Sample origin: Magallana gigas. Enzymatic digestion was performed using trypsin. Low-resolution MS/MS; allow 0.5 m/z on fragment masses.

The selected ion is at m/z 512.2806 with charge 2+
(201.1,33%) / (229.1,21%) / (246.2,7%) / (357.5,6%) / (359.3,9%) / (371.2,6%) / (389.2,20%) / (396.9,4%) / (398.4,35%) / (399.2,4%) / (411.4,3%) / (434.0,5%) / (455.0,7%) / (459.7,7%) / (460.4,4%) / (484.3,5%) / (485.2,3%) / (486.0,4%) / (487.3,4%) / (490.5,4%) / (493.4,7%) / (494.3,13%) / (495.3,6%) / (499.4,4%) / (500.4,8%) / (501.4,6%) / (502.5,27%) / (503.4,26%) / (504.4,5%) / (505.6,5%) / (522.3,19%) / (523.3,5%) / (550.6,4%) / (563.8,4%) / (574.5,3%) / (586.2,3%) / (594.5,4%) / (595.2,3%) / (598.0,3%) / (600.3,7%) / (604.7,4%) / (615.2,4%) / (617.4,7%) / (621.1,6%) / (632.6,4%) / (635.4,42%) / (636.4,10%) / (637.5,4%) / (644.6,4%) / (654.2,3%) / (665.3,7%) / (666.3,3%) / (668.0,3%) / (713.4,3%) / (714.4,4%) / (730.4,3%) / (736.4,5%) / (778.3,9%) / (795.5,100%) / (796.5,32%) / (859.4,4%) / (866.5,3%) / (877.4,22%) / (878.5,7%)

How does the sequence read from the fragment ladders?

The precursor appears at m/z 512.2806 with charge 2+; its neutral mass is 1022.547 Da.

From the C-terminus, the y series, with water plus one proton (19.018) as its origin:
y2 246.2: +227.2 = possibly A + R, or K/Q + V, or L/I + N
y3 359.3: +113.1 = L/I
y4 522.3: +163.0 = Y
y5 635.4: +113.1 = L/I
y6 795.5: +160.1 = C(+57.02)
Remaining mass between the last y ion and MH+: 228.1 = possibly D + L/I, or E + V, or M + P, or N + N

Stepping through the b ions from the N-terminus, beginning from a proton (1.007):
b2 229.1: +228.1 = possibly D + L/I, or E + V, or M + P, or N + N
b3 389.2: +160.1 = C(+57.02)
b5 665.3: +276.1 = possibly E + F, or E + M(+15.99), or L/I + Y
b6 778.3: +113.0 = L/I
b7 877.4: +99.1 = V
From the end of the b ladder to the whole peptide (MH+, less water): 128.1 = K/Q

Sequence with mass gaps: [228.1 Da]C[+57.0215]LYLV(K/Q). L stands for leucine or isoleucine, which have the same mass.

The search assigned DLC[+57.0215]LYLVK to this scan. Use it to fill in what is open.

228.1: DL, 228.111 by calculation
The peptide's calculated mass is 1022.547 Da.

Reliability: 99%
Peaks accounted for:
201.1	a2
229.1	b2
246.2	y2
359.3	y3
371.2	b3-H2O
389.2	b3
398.4	y6 2+
484.3	b4-H2O
522.3	y4
523.3	y4 13C
635.4	y5
636.4	y5 13C
665.3	b5
666.3	b5 13C
778.3	b6
795.5	y6
796.5	y6 13C
859.4	b7-H2O
877.4	b7
878.5	b7 13C